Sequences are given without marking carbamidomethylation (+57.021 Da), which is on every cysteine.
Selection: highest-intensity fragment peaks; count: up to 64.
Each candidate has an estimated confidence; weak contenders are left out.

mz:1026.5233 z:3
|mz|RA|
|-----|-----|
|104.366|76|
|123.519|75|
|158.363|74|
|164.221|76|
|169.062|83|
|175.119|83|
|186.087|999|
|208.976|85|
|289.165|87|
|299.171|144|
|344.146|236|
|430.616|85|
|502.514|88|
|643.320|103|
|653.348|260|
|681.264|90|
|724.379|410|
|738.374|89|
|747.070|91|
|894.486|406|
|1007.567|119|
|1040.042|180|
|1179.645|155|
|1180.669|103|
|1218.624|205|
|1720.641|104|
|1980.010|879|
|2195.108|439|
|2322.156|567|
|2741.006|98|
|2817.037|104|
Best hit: ANLDDLLEDVSTEQLNQTALGLAHNLNR
Probability correct: 0.90
Molecular formula: C129H213N39O48
Precursor mass error: +1.8 ppm
Bond coverage: 12 of 27
Protein match: Nucleolar RNA binding protein, putative (Tb09.160.3820, Q38F23)
Protein positions: 177-204
Fragment matches:
| m/z | ion |
|---|---|
| 169.062 | b2-NH3 |
| 175.119 | y1 |
| 186.087 | b2 |
| 289.165 | y2 |
| 299.171 | b3 |
| 344.146 | internal-LDD |
| 653.348 | y5 |
| 724.379 | y6 |
| 738.374 | b7-NH3 |
| 894.486 | y8 |
| 1007.567 | y9 |
| 1040.042 | y19++ |
| 1179.645 | y11 |
| 1218.624 | y22++ |
| 1980.010 | y18 |

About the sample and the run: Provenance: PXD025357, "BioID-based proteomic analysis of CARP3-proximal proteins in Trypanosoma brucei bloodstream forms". Organism: Trypanosoma brucei. Sample conditions: material: cells; time: bloodstream form. Enzyme: trypsin. Data acquired on Q Exactive. The peak lists were processed by MaxQuant, which moves fragments of known charge to their 1+ m/z.